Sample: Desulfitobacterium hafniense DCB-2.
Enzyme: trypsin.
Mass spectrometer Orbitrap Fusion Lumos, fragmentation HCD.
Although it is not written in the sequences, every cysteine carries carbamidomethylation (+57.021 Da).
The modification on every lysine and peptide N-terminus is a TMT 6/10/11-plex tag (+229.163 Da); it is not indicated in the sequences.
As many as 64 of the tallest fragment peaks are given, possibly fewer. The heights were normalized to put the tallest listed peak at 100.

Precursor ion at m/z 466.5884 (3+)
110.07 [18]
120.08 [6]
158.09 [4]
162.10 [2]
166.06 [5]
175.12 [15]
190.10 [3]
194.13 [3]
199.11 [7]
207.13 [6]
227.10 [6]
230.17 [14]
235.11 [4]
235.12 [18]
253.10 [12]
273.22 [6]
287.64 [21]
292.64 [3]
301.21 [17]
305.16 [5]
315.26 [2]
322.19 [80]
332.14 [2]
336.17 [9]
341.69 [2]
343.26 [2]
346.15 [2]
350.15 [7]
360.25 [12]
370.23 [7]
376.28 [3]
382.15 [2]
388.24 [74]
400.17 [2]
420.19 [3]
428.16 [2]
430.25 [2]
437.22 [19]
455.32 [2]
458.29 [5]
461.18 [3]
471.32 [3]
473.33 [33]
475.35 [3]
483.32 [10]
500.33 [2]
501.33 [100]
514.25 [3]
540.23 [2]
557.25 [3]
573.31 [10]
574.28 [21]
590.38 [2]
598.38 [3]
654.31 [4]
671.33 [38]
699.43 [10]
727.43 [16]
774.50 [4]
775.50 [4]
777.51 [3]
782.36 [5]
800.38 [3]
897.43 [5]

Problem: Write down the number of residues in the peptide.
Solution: A total of 10 residues.

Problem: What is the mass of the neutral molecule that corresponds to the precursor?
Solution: Evaluating 3 × (m/z − 1.00728) gives 1396.743 Da.

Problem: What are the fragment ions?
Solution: b3 = 501.33, y2 = 322.19, b2 = 388.24, y5 = 671.33, a3 = 473.33, y4 = 574.28, y4++ = 287.64, y3 = 437.22, internal PH = 235.12, imm H = 110.07, b1 = 301.21, b5 = 727.43, y1 = 175.12, whole tag = 230.17, a2 = 360.25, internal HD = 253.10, a5 = 699.43, b3-H2O = 483.32, y5++ = 336.17, internal PE-CO = 199.11, b2-H2O = 370.23, internal PHD = 350.15, imm F = 120.08, a1 = 273.22, internal PE = 227.10, internal PH-CO = 207.13, y6-H2O = 782.36, y7 = 897.43, y2-NH3 = 305.16, y5-NH3 = 654.31, y1-NH3 = 158.09, y4-NH3 = 557.25, b4 = 598.38, y6 = 800.38, y3-NH3 = 420.19, internal HDF = 400.17

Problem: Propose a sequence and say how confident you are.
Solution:
- ASLPEPHDFR - confident, 99%